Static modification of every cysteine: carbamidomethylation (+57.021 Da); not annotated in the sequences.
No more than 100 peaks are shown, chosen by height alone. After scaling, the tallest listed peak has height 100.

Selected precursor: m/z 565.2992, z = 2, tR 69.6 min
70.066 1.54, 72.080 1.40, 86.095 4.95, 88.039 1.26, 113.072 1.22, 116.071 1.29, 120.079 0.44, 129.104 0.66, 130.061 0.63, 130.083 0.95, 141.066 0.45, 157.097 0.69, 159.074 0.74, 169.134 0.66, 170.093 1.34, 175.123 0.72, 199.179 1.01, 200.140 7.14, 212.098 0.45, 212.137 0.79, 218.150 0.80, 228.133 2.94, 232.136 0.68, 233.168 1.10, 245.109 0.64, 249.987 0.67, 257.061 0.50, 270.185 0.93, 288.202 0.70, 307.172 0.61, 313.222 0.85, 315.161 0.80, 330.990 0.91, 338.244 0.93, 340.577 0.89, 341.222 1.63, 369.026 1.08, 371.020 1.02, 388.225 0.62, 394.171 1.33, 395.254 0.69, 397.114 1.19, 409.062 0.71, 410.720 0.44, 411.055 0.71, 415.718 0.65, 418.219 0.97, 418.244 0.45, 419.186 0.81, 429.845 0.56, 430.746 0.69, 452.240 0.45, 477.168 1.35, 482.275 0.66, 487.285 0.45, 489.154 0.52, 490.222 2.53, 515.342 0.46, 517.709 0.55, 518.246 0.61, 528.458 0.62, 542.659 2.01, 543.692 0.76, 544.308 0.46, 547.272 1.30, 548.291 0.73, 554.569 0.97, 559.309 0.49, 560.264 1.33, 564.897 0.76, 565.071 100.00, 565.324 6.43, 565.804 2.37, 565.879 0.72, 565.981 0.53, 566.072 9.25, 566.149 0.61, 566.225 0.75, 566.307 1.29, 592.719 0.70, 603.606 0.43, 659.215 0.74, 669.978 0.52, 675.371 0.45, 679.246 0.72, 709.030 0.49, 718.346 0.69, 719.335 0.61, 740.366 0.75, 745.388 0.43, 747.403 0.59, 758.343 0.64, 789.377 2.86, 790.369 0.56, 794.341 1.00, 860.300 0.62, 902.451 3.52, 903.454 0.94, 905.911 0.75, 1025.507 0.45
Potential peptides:
- NLLADLAEDR, probability 98%
Theoretical neutral mass: 1128.5775 Da
Precursor error: +5.6 ppm
Backbone bonds with an ion: 5 of 9
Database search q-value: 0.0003
Protein match: ABC transporter ATP-binding protein (ccmA, I3RAN8)
Organism: Haloferax mediterranei
Identified fragments: imm(L/I) at 86.10, imm(D) at 88.04, a2 at 200.14, b2 at 228.13, a3 at 313.22, b3 at 341.22, y3 at 419.19, y4 at 490.22, y6 at 718.35, y7 at 789.38, y8 at 902.45, y8 M+1 at 903.45

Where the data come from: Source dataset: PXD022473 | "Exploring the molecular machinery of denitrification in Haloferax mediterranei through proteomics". Sample origin: Haloferax mediterranei ATCC 33500. Conditions of this sample: strain: R-4 (ATCC 33500); material: membrane fraction (detergent micelles); genotype: wild type; treatment: anaerobic with 50 mM nitrate (denitrifying); time: 6 days anaerobic incubation; medium: 20% salt water with 0.5% yeast extract; extract: Triton X-100 solubilised membrane proteins; method: reversed-phase peptide LC, positive ESI QTOF, Auto MS/MS. The proteins had been digested by trypsin. The peptide ions were fragmented by CID.